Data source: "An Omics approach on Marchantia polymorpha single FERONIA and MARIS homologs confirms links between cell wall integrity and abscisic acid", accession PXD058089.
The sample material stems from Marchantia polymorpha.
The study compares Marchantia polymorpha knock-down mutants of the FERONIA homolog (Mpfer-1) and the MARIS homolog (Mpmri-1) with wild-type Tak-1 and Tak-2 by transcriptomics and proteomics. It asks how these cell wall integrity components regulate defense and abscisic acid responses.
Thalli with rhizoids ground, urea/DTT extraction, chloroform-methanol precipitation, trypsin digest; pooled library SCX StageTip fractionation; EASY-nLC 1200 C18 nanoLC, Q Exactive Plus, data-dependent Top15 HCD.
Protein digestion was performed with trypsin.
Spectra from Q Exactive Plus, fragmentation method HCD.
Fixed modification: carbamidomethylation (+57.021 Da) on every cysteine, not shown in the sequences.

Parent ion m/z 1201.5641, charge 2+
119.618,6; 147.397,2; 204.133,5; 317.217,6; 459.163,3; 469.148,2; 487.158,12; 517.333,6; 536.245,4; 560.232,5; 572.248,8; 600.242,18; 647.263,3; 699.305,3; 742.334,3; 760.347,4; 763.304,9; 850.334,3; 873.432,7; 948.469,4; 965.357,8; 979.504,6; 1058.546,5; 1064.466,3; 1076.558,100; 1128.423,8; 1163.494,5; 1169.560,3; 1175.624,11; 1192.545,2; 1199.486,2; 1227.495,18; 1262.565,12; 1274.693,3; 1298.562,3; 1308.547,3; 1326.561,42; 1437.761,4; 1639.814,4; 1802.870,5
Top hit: M[+15.9949]DSHIYSDYVVPPSYDSLLGK
Conf.: 99%
PTMs: oxidation on M1 | Elemental formula: C108H160N24O36S | Calculated monoisotopic mass: 2401.1148 Da | Mass error: -0.5 ppm | Explained intensity: 92% | Bonds covered: 12 of 20 | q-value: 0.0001 | Protein: Biotin carboxylase (AXG93_669s1170, A0A176W9Z8) | Protein positions: 466-486
Ions assigned: {"y2": 204.13, "y3": 317.22, "a4": 459.16, "b4-H2O": 469.15, "b4": 487.16, "y5": 517.33, "b5-CH4SO": 536.25, "internal-PPSYD": 560.23, "a5": 572.25, "b5": 600.24, "internal-PPSYDS": 647.26, "b6-CH4SO": 699.31, "b6": 763.30, "b7": 850.33, "b8": 965.36, "y9": 979.50, "y10-H2O": 1058.55, "y10": 1076.56, "b9": 1128.42, "b10-CH4SO": 1163.49, "precursor-CH4SO++": 1169.56, "y11": 1175.62, "precursor-H2O++": 1192.55, "b10": 1227.50, "b11-CH4SO": 1262.57, "y12": 1274.69, "a11": 1298.56, "b11-H2O": 1308.55, "b11": 1326.56, "y13": 1437.76, "y15": 1639.81, "y16": 1802.87}